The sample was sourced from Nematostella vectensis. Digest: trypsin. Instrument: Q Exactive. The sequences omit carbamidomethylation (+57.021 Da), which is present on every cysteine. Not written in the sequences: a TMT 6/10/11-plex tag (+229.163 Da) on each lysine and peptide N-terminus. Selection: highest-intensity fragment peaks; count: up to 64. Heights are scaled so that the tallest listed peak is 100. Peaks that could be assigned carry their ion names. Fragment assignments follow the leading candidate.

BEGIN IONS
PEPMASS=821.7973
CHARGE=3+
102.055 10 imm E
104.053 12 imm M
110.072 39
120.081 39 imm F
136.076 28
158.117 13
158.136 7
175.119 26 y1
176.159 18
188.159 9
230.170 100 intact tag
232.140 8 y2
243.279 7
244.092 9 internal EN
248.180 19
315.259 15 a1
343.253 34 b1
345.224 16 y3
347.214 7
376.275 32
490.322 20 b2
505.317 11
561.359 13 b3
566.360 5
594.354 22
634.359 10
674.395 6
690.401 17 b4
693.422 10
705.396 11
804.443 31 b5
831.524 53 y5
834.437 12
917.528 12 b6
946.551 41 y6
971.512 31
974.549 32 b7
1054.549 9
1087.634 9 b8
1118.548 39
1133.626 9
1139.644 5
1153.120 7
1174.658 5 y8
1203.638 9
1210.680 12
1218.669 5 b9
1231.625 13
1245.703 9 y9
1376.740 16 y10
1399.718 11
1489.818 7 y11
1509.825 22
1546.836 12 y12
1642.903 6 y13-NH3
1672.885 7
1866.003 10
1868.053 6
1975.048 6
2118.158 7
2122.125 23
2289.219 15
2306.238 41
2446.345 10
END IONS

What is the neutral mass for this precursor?
A neutral mass of 2462.370 Da follows from (m/z − 1.00728) × 3.

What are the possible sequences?
  LFAENLGIMALDDKELGR [99%]

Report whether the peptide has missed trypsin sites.
Yes; the enzyme missed 1, after K14.

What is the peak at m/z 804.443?
What appears at m/z 804.443 is b5, namely the first 5 residues (LFAEN), charge 1+.

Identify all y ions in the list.
y1, y2, y3, y5, y6, y8, y9, y10, y11 and y12.

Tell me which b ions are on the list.
b1, b2, b3, b4, b5, b6, b7, b8 and b9.